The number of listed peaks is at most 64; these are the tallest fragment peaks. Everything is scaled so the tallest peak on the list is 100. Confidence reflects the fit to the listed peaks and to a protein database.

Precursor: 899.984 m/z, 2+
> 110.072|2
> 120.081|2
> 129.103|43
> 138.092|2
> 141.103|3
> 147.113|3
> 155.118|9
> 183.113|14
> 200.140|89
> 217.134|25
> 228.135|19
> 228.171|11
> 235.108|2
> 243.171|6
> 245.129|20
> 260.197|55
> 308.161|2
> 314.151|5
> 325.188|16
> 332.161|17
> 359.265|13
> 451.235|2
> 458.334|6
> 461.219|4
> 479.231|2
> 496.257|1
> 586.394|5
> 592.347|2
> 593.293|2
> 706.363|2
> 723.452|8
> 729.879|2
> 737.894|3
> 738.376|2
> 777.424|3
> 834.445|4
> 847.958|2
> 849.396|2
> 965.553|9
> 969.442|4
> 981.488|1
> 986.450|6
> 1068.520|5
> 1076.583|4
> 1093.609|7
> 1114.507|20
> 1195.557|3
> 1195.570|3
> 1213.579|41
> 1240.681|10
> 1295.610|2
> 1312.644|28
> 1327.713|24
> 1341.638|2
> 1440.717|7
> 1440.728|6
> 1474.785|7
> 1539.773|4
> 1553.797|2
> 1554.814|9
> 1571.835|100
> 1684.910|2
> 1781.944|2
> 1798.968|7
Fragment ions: 260.20 y(2) +KL; 359.27 y(3) +V; 458.33 y(4) +V; 586.39 y(5) +Q; 723.45 y(6) +H; 965.55 y(8) +NQ; 1093.61 y(9) +Q; 1240.68 y(10) +F; 1327.71 y(11) +S; 1474.79 y(12) +F; 737.89 y(12)²⁺; 1571.84 y(13) +P; 1684.91 y(14) +L; 228.14 b(2) +NL; 325.19 b(3) +P; 706.36 b(6) +FSF; 1213.58 b(10); 1341.64 b(11) +Q; 1440.72 b(12) +V; 1539.77 b(13) +V; 834.45 b(14)²⁺ +K; 243.17 y(2)-NH3; 1076.58 y(9)-NH3; 1554.81 y(13)-NH3; 308.16 b(3)-NH3; 1195.57 b(10)-H2O; 200.14 a(2); 1798.97 parent; 217.13 PF-CO internal; 228.17 VK internal; 235.11 FS internal; 245.13 PF internal; 314.15 PFS-H2O internal; 332.16 PFS internal; 479.23 PFSF internal; 110.07 H immonium; 120.08 F immonium
Candidates, best first:
1. NLPFSFQNQHQVVKL (prob. 0.99)
Elemental formula: C83H127N23O22
Calculated mass: 1797.9526 Da
Explained intensity: 76%
Bonds covered: 13 of 14
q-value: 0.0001
Source protein: Putative cysteine ligase BshC (bshC, P55342)
Order taken from the database: N8-Q9

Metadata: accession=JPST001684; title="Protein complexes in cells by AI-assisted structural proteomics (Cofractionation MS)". In terms of species, the sample is from Bacillus subtilis subsp. subtilis str. 168. Conditions of this sample: strain: 168. The protease used was trypsin. Instrument for these spectra: Q Exactive.